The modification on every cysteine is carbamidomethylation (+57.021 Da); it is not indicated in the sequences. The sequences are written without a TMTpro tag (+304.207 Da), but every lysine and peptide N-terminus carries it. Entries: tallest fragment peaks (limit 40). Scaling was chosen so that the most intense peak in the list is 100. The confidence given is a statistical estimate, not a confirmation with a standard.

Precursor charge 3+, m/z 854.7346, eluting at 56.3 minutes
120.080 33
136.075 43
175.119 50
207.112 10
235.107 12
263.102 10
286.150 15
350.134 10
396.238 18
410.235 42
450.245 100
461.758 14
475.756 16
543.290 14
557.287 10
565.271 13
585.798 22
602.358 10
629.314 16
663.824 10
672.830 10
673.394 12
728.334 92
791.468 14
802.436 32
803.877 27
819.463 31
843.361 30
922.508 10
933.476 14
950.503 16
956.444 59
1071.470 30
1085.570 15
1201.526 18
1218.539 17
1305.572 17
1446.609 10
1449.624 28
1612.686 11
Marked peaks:
175.119,y_1
450.245,y_3
565.271,y_4
728.334,y_5
843.361,y_6
956.444,y_7
1071.470,y_8
1218.539,y_9
1305.572,y_10
1449.624,y_12
1612.686,y_13
819.463,b_5
410.235,b_5 2+
950.503,b_6
475.756,b_6 2+
557.287,b_7 2+
585.798,b_8 2+
629.314,b_9 2+
672.830,b_10 2+
803.877,b_12 2+
286.150,y_2-NH3
602.358,b_3-NH3
673.394,b_4-NH3
802.436,b_5-NH3
933.476,b_6-NH3
663.824,b_10-H2O 2+
791.468,a_5
922.508,a_6
207.112,int(SF-CO)
235.107,int(SF)
263.102,int(FD)
350.134,int(SFD)
120.080,imm. F
136.075,imm. Y
Likeliest peptide: RSAAEMYGSSFDLDYDFQR
Match probability: 99%
Formula: C106[13C]7H165N27[15N]2O37S
Calculated monoisotopic mass: 2561.1817 Da
Explained intensity: 91%
Bond coverage: 13 of 18
Protein: Isoform C1 of Heterogeneous nuclear ribonucleoproteins C1/C2 (HNRNPC, P07910-2)
Location: 99-117
Species: Homo sapiens
Observed mass: 2561.182 Da

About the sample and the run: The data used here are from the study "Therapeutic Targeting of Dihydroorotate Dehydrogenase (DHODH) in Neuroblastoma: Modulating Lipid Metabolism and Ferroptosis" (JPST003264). Species: Homo sapiens. Recorded for this sample: strain: SK-N-BE(2)C; material: cells; medium: DMEM with 10% fetal bovine serum; mixed conditions: Regorafenib vs DMSO vehicle, DHODH shRNA knockdown vs LacZ control; fraction: fraction 7. The digestion used trypsin. How were the spectra acquired? On Orbitrap Fusion Lumos, using HCD.